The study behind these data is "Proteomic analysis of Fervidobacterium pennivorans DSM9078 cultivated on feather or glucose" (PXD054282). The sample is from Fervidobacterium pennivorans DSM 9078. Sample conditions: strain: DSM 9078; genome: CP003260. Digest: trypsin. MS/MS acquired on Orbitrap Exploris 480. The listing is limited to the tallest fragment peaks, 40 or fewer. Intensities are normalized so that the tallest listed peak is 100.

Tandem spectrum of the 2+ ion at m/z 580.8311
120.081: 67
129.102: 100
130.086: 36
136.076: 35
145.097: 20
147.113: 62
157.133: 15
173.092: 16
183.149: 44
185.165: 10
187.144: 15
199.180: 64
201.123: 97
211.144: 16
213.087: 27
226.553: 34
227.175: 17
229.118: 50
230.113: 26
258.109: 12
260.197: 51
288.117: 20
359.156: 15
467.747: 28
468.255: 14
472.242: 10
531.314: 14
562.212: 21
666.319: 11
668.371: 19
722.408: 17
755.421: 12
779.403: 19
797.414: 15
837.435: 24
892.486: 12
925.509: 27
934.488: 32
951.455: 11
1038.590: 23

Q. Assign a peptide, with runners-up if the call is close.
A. ILPDFSDIIK, probability 99%

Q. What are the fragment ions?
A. y1 +K = 147.11; y2 +I = 260.20; y6 = 722.41; y7 +D = 837.44; y8 +P = 934.49; y8++ = 467.75; b2 +IL = 227.18; y1-H2O = 129.10; y1-NH3 = 130.09; a2 = 199.18; int. PDFSD = 562.21; immonium F = 120.08